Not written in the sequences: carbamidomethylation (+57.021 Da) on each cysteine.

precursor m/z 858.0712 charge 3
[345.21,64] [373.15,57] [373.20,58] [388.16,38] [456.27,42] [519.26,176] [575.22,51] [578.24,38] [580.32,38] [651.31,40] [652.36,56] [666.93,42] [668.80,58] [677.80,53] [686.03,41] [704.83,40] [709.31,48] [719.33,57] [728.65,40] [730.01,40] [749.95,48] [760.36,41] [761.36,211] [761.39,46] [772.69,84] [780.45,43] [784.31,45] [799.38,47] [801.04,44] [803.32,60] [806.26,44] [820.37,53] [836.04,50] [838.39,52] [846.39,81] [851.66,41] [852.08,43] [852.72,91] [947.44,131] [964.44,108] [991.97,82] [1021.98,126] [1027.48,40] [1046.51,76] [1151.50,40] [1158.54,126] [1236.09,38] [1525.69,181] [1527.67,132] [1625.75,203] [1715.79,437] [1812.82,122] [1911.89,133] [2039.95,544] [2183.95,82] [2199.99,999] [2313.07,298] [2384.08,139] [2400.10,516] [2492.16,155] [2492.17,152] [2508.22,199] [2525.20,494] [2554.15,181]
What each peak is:
519.26 → y4
761.36 → y6 +NQ
947.44 → y7 +W
1046.51 → y8 +V
1812.82 → y14
1911.89 → y15 +V
991.97 → y16^2 +A
2039.95 → y17 +G
2199.99 → y18 +C
2313.07 → y19 +I
2400.10 → y20 +S
1236.09 → y21^2 +A
373.20 → b4
760.36 → b8
1625.75 → b15
1027.48 → b18^2 +WNQ
373.15 → int(PQM[Oxidation])
388.16 → int(CGAV)
Peptide: TASICGAVVHCQQNVWNQPQM[Oxidation]K (99%)
Chemical formula: C107H170N34O34S3; Calculated mass: 2571.1781 Da; Precursor mass error: +5.3 ppm; Bond coverage: 12 of 21; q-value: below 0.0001; Observed mass: 2571.192 Da; Order not shown by the fragments: V9-N14, N17-Q18, P19-K22

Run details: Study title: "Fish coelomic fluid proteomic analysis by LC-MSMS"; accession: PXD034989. Digestion was done with trypsin. The data come from timsTOF Pro.